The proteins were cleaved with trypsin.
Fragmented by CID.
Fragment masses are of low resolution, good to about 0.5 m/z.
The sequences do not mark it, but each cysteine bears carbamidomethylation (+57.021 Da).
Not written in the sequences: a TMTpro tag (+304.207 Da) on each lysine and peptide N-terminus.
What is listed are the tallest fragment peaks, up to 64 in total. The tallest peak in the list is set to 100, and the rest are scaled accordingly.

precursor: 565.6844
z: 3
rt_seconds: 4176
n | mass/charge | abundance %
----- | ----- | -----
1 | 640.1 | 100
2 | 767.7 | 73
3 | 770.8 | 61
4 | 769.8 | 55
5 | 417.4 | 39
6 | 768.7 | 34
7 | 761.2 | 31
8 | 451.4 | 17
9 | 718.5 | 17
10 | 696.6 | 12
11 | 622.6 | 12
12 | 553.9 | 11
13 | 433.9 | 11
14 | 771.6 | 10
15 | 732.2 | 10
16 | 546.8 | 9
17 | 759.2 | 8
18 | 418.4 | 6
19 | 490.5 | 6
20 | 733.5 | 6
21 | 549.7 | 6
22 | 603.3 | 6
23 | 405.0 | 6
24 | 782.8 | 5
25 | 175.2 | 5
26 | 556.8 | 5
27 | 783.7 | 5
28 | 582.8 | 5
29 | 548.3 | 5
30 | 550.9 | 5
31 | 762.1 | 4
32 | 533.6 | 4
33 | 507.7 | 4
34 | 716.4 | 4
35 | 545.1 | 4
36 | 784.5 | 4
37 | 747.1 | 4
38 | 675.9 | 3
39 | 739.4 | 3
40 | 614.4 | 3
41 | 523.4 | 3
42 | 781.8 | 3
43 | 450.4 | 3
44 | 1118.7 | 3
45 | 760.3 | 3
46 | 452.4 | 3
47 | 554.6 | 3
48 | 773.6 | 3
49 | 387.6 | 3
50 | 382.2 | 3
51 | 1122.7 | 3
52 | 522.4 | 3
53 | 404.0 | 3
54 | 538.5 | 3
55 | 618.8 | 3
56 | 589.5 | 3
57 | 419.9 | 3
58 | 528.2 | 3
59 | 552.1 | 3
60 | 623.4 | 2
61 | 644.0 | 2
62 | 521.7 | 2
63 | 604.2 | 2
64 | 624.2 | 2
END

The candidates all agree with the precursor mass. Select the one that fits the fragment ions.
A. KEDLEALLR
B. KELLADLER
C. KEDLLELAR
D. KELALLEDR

Choice B (KELLADLER).

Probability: 99%
Peak identities: y1 = 175.2, y3 = 417.4, y3 isotope = 418.4, b2++ = 433.9, b4++ = 546.8, y5 = 603.3, y5 isotope = 604.2, b6++ = 640.1, b7++ = 696.6, y6 = 716.4, b8++ = 761.2